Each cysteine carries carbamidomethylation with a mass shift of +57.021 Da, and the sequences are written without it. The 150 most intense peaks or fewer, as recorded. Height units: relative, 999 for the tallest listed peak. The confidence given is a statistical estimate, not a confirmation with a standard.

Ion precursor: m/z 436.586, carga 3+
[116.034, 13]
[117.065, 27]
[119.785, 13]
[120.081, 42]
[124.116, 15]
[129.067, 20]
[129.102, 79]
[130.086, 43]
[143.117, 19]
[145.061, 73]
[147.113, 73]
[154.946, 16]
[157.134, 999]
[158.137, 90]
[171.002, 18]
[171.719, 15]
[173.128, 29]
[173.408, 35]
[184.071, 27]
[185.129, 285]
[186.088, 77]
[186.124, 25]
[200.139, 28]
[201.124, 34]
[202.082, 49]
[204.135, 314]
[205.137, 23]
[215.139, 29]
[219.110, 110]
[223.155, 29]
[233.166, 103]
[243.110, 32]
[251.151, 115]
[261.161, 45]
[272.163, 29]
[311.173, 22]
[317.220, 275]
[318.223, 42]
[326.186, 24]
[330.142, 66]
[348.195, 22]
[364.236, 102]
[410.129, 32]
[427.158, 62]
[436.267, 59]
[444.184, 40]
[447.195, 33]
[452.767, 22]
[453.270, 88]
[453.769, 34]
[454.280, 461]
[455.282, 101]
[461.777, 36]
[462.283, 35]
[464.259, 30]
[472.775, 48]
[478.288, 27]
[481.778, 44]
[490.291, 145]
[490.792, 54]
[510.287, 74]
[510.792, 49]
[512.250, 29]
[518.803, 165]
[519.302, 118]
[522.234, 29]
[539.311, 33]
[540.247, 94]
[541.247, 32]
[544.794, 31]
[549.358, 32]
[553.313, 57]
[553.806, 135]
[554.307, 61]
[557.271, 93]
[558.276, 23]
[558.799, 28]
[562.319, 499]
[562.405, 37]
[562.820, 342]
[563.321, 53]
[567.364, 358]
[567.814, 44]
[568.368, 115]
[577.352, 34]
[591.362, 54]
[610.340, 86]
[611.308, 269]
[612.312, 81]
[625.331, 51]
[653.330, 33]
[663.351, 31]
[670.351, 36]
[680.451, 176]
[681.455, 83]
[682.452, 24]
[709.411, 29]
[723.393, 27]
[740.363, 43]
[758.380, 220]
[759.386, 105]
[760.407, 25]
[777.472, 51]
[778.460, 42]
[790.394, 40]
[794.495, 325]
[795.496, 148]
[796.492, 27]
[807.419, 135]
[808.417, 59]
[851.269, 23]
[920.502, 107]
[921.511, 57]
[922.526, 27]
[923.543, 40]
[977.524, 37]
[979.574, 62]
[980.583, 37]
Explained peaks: 147.113 is y1 +K; 204.135 is y2 +G; 317.220 is y3 +L; 454.280 is y4 +H; 567.364 is y5 +I; 680.451 is y6 +L; 794.495 is y7 +N; 461.777 is y8++ +Q; 979.574 is y9 +G; 490.291 is y9++; 518.803 is y10++ +G; 562.319 is y11++ +S; 185.129 is b2 +AL; 272.163 is b3 +S; 129.102 is y1-H2O; 130.086 is y1-NH3; 186.124 is y2-H2O; 436.267 is y4-H2O; 777.472 is y7-NH3; 453.270 is y8-NH3++; 481.778 is y9-NH3++; 510.287 is y10-NH3++; 553.313 is y11-H2O++; 553.806 is y11-NH3++; 610.340 is y12-NH3++; 311.173 is b4-H2O; 723.393 is b8-H2O; 157.134 is a2; 117.065 is internal-SG-CO; 145.061 is internal-SG; 173.128 is internal-LS-CO; 184.071 is internal-SGG-H2O; 186.088 is internal-GQ; 201.124 is internal-LS; 202.082 is internal-SGG; 223.155 is internal-IH-CO; 243.110 is internal-QN; 251.151 is internal-IH; 330.142 is internal-SGGQ; 364.236 is internal-LIH; 158.137 is a2 isotope; 205.137 is y2 isotope; 318.223 is y3 isotope; 453.769 is y8-NH3++ isotope; 455.282 is y4 isotope; 462.283 is y8++ isotope; 490.792 is y9++ isotope; 510.792 is y10-NH3++ isotope; 519.302 is y10++ isotope; 554.307 is y11-NH3++ isotope; 562.820 is y11++ isotope; 563.321 is y11++ 2nd isotope; 568.368 is y5 isotope; 681.455 is y6 isotope; 682.452 is y6 2nd isotope; 795.496 is y7 isotope; 796.492 is y7 2nd isotope; 980.583 is y9 isotope
Proposed sequence: ALSGGQNLIHLGK
ID confidence: very strong
Modified residues: none; Theoretical neutral mass: 1306.7357 Da; Protein match: Phage-like baseplate assembly protein (FEAC_27600, A0A0D8FQF9); Residues: 481-493; Species: Ferrimicrobium acidiphilum; Neutral mass: 1306.736 Da; Specificity: one end was not made by the enzyme; Residues whose order the peaks leave open: A1-L2

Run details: The sample analysed here came from Ferrimicrobium acidiphilum DSM 19497. Sample conditions: strain: DSM 19497; material: cells. Protease: trypsin. Note that the data were acquired on Orbitrap Fusion with HCD fragmentation.